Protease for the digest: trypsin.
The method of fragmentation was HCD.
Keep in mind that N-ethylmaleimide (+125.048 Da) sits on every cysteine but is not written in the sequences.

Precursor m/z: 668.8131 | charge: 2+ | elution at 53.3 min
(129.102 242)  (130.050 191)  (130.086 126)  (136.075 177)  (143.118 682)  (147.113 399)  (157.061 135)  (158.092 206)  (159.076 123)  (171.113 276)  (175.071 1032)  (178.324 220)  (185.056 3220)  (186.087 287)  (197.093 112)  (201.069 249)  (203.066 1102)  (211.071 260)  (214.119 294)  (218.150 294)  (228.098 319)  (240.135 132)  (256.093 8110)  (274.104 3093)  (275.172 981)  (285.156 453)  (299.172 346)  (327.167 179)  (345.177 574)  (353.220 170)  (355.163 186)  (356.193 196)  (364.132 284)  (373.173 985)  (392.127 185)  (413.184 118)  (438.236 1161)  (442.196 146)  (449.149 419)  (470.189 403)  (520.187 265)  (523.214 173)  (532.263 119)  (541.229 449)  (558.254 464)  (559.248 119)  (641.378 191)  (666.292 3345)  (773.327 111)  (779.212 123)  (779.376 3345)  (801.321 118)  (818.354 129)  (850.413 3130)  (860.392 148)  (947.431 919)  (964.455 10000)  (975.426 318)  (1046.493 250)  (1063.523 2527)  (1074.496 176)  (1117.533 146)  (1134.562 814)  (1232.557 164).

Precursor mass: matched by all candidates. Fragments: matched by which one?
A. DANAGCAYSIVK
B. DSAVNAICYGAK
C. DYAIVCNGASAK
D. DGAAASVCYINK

B. Matched b and y ions by option: 1 for A, 15 for B, 2 for C and 1 for D.

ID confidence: near certain, 99%
Explained peaks: y1-H2O at 129.102, y1-NH3 at 130.086, imm. Y at 136.075, int(AV-CO) at 143.118, y1 at 147.113, int(NA-CO) at 158.092, int(SA) at 159.076, int(AV) at 171.113, a2 at 175.071, b2-H2O at 185.056, int(NA) at 186.087, b2 at 203.066, int(VN) at 214.119, y2 at 218.150, b3-H2O at 256.093, b3 at 274.104, y3 at 275.172, int(AVN) at 285.156, int(NAI) at 299.172, a4 at 345.177, b4-H2O at 355.163, int(AVNA) at 356.193, int(CY-CO) at 364.132, b4 at 373.173, int(CY) at 392.127, int(AIC) at 413.184, y4 at 438.236, int(CYG) at 449.149, b5-NH3 at 470.189, int(CYGA) at 520.187, y9^2+ at 532.263, b6-NH3 at 541.229, b6 at 558.254, y5 at 666.292, y6 at 779.376, y7 at 850.413, y8-NH3 at 947.431, y8 at 964.455, y9-NH3 at 1046.493, y9 at 1063.523, y10-NH3 at 1117.533, y10 at 1134.562